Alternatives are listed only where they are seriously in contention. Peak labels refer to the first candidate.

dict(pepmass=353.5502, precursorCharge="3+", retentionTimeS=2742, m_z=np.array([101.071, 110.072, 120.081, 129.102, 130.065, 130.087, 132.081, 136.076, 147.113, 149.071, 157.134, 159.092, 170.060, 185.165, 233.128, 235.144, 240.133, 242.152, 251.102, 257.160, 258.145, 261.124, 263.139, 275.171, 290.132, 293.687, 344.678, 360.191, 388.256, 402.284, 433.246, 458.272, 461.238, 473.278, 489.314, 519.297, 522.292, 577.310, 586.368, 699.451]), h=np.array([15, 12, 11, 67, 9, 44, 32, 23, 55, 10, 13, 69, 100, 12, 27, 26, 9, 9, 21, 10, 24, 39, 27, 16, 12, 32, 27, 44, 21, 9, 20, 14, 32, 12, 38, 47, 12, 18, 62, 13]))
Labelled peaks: [(147.113, "y1"), (402.284, "y3"), (489.314, "y4"), (586.368, "y5"), (293.687, "y5²⁺"), (699.451, "y6"), (261.124, "b2"), (360.191, "b3"), (473.278, "b4"), (129.102, "y1-H2O"), (130.087, "y1-NH3"), (233.128, "a2"), (136.076, "immonium Y")]
Best hit: PYVLPSVRK, 99%
PTMs: none
Chemical formula: C50H83N13O12
Bond coverage: 6 of 8
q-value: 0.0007
Protein match: Aspartate aminotransferase, mitochondrial (Got2, P05202)
Position in protein: 74-82
Precursor neutral mass: 1057.629 Da

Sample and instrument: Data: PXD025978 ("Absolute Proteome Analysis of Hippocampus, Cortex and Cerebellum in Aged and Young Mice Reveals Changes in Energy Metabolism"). The biological material was derived from Mus musculus. The sample: strain: C57BL/10J; extract: SDS lysate, MED FASP LysC and trypsin digest. enzyme=trypsin. MS/MS on Q Exactive HF, fragmentation by HCD.